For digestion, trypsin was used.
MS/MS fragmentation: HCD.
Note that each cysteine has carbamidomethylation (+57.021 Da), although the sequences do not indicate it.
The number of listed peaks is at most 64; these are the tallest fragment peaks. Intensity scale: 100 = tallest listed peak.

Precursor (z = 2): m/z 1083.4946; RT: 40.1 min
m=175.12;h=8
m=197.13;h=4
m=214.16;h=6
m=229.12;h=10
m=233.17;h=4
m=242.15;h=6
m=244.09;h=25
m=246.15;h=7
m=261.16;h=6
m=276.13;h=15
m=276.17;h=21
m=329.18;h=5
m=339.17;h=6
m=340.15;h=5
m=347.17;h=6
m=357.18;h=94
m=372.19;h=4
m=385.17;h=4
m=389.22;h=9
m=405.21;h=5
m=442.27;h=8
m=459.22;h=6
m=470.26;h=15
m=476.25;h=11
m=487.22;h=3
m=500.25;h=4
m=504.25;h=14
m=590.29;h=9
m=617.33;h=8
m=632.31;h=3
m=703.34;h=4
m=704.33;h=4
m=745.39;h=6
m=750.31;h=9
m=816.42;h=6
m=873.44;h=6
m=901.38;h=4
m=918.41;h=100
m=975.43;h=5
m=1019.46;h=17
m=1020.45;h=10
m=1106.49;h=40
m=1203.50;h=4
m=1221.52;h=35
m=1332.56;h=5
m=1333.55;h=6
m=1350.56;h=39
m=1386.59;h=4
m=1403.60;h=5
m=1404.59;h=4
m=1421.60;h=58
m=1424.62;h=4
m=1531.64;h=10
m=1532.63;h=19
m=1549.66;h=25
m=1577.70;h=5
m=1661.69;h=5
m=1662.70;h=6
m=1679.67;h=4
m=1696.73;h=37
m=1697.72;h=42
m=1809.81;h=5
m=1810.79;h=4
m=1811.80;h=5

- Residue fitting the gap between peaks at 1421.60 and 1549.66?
  Gap 128.06: glutamine (Q), residue mass 128.06.

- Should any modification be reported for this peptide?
  No, there is none to report.

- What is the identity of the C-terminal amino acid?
  R = arginine.

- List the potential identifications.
  IDQIFQAEDSTPACNAETR (confidence 99%)

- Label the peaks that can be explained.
  y(1) 175.12 | int. QI-CO 214.16 | b(2) 229.12 | int. IF-CO 233.17 | int. QI 242.15 | int. DQ 244.09 | int. IF 261.16 | int. FQ 276.13 | y(2) 276.17 | a(3) 329.18 | b(3)-H2O 339.17 | b(3)-NH3 340.15 | int. FQA 347.17 | b(3) 357.18 | int. QIF 389.22 | y(3) 405.21 | a(4) 442.27 | y(4)-NH3 459.22 | b(4) 470.26 | y(4) 476.25 | int. DQIF 504.25 | y(5) 590.29 | b(5) 617.33 | b(6) 745.39 | y(6) 750.31 | b(7) 816.42 | y(8)-NH3 901.38 | y(8) 918.41 | y(9) 1019.46 | y(10) 1106.49 | y(11)-H2O 1203.50 | y(11) 1221.52 | y(12)-H2O 1332.56 | y(12)-NH3 1333.55 | y(12) 1350.56 | y(13) 1421.60 | y(14)-H2O 1531.64 | y(14)-NH3 1532.63 | y(14) 1549.66 | y(15) 1696.73 | y(15) 13C 1697.72 | y(16) 1809.81

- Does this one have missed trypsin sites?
  No site was missed.

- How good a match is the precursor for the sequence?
  Calc. m/z 1083.4920, error +2.4 ppm.

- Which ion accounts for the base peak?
  What appears at m/z 918.41 is y(8), namely the last 8 residues (PACNAETR), charge 1+.